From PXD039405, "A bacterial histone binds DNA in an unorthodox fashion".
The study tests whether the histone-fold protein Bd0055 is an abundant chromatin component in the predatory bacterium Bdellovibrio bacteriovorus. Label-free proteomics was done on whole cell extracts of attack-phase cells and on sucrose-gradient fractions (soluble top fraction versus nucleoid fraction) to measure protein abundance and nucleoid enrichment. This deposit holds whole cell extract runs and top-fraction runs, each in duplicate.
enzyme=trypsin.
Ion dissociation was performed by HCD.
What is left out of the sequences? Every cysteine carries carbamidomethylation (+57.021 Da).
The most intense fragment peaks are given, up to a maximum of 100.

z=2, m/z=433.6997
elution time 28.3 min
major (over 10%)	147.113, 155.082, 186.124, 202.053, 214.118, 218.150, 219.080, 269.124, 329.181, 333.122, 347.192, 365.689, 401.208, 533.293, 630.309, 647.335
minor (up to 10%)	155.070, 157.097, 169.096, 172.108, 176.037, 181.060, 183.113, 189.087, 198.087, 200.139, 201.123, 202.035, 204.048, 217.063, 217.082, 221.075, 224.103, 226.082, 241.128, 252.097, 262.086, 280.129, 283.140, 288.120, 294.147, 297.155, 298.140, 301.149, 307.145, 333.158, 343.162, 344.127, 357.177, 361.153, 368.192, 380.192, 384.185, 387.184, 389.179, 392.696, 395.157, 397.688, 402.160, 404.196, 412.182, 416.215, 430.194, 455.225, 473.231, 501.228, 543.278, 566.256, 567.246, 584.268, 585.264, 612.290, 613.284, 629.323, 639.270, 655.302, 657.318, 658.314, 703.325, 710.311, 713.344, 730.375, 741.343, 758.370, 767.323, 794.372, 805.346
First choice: VGATEDM[Oxidation]K [90%]
Modifications: oxidation on M7 | Share of listed intensity explained: 9% | Bonds covered: 6 of 7 | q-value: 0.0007
Interpreted peaks:
y1 147.113
b4 329.181
a3 200.139
y7-64 703.325
y7 767.323
y2 294.147
b2 157.097
y5 639.270